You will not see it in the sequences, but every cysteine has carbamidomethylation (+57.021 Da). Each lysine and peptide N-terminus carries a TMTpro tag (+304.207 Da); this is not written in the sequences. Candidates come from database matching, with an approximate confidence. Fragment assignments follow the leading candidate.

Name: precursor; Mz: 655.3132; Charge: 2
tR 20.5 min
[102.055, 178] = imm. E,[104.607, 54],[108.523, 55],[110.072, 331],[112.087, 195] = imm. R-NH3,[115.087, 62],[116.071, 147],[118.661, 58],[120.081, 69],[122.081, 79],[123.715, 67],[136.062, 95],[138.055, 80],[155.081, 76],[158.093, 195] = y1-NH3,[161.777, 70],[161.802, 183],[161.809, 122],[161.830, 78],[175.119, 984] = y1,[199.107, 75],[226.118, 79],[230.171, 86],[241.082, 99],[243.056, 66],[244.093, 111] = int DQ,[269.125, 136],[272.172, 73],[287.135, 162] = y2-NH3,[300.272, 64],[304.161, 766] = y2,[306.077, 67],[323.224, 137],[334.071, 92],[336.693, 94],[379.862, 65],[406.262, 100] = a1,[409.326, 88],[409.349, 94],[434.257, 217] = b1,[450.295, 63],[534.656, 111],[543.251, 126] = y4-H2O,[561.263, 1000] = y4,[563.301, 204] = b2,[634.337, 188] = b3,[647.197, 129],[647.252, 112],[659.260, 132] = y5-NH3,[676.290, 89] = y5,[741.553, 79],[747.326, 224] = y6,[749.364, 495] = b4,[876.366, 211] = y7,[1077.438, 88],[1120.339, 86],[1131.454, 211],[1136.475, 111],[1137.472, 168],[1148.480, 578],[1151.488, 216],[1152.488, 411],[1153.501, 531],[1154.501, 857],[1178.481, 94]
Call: EEADQEER
Posterior probability: 99%
Precursor mass error: +0.0 ppm | Share of listed intensity explained: 45% | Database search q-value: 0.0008 | Observed mass: 1308.612 Da | Order not fixed by the main ion series: Q5-E6

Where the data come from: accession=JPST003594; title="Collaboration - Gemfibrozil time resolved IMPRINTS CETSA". Organism: Homo sapiens. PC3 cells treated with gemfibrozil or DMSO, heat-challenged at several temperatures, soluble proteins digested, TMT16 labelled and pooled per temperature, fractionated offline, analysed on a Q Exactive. Sample details: strain: PC3; fraction: 7. Cleavage enzyme: trypsin. Recorded with HCD fragmentation (instrument: Q Exactive).